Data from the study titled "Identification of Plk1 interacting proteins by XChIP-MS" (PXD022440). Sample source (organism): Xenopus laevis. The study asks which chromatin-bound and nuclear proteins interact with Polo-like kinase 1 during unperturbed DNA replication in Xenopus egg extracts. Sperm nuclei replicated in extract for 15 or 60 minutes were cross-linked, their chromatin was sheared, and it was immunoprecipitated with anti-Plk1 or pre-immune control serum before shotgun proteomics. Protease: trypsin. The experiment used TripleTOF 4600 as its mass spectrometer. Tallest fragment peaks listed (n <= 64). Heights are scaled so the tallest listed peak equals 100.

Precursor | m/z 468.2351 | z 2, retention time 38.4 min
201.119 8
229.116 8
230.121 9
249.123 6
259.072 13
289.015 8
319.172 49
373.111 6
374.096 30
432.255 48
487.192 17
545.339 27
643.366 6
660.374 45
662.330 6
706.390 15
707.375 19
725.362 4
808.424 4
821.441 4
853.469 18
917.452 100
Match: QM[Oxidation]DLIGSR (secure, 99%)
Modifications: oxidation on M2
Molecular formula: C37H66N12O14S
Monoisotopic mass: 934.4542 Da
Precursor mass error: +1.5 ppm
Matched intensity: 54%
Cleavages seen: 4 of 7
Precursor neutral mass: 934.456 Da
Stretches of unproven order: Q1-M2, G6-R8
Peaks accounted for:
201.119 8 ?
229.116 8 internal-DL
230.121 9 ?
249.123 6 ?
259.072 13 b2-17
289.015 8 ?
319.172 49 y3
373.111 6 b3-18
374.096 30 b3-17
432.255 48 y4
487.192 17 b4-17
545.339 27 y5
643.366 6 ?
660.374 45 y6
662.330 6 ?
706.390 15 ?
707.375 19 ?
725.362 4 ?
808.424 4 ?
821.441 4 ?
853.469 18 ?
917.452 100 ?